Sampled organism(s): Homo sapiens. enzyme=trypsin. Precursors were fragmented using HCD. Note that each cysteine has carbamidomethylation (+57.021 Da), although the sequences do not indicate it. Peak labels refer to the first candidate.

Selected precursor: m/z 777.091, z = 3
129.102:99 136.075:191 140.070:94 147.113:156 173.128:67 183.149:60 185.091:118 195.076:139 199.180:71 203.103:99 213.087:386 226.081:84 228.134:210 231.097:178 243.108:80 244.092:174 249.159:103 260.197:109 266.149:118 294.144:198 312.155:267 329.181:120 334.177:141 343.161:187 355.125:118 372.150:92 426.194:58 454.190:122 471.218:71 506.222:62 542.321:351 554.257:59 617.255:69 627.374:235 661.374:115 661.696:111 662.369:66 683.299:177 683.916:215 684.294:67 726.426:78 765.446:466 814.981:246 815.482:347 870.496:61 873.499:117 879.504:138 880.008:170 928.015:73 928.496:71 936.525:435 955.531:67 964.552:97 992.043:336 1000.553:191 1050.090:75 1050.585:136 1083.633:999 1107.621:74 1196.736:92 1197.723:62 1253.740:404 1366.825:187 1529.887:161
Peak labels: {"y(1)-H2O": 129.102, "Y immonium": 136.075, "y(1)": 147.113, "a(2)": 203.103, "b(2)-H2O": 213.087, "int(NE-H2O)": 226.081, "int(VQ)": 228.134, "b(2)": 231.097, "int(QN)": 243.108, "int(NE)": 244.092, "y(2)": 260.197, "b(3)-H2O": 312.155, "int(TVQ)": 329.181, "int(YLG)": 334.177, "int(NEV)": 343.161, "int(QNE)": 372.150, "int(VQNE)": 471.218, "int(NEVY)": 506.222, "y(8) 2+": 542.321, "b(5)-H2O": 554.257, "y(10) 2+": 627.374, "b(6)-H2O": 683.299, "y(11) 2+": 683.916, "y(5)": 726.426, "y(12) 2+": 765.446, "y(13) 2+": 814.981, "y(13) 2+ M+1": 815.482, "y(14)-H2O 2+": 870.496, "y(6)": 873.499, "y(14) 2+": 879.504, "y(14) 2+ M+1": 880.008, "y(15)-NH3 2+": 928.015, "y(15) 2+": 936.525, "y(16)-NH3 2+": 992.043, "y(16) 2+": 1000.553, "y(17) 2+": 1050.090, "y(17) 2+ M+1": 1050.585, "y(8)": 1083.633, "y(10)": 1253.740, "y(11)": 1366.825, "y(12)": 1529.887}
ID: ETVQNEVYLGLPIFRFYIK
Match probability: 99%
Share of listed intensity explained: 80%; Species: Homo sapiens; Order not shown by the fragments: E1-T2, G10-L11, P12-I13, R15-Y17